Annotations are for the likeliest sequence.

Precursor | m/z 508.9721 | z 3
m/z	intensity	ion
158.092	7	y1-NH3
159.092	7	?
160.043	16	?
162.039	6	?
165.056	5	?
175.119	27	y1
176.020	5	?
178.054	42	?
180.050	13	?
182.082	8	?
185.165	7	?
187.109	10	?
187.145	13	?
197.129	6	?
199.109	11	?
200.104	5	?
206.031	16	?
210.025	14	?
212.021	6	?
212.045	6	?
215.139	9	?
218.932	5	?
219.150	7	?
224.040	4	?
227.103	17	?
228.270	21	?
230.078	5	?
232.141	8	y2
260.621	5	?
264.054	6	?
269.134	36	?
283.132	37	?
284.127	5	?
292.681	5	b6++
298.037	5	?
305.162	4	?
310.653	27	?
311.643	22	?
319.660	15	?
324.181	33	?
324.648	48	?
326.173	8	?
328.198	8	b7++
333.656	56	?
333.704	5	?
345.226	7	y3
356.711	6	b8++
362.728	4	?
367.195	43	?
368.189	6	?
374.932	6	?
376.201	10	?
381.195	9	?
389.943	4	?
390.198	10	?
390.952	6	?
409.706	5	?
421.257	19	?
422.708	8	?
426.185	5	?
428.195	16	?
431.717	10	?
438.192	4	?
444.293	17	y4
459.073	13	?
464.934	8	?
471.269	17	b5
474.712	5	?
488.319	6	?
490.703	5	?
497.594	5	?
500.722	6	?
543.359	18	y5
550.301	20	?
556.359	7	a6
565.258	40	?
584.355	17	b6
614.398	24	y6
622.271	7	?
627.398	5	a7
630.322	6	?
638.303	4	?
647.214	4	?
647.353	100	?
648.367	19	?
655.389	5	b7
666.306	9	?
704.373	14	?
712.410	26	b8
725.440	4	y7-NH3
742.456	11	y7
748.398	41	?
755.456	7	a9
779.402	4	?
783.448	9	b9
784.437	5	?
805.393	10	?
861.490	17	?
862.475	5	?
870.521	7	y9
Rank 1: RSGVAIAGAQAVVLGR
Est. probability: 99%
Modified residues: none
Calculated mass: 1523.8896 Da
Matched intensity: 18%
Order not shown by the fragments: R1-A5

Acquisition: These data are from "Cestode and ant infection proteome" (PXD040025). The origin of the sample is Temnothorax nylanderi. Digested with trypsin. Setup: Q Exactive HF, HCD.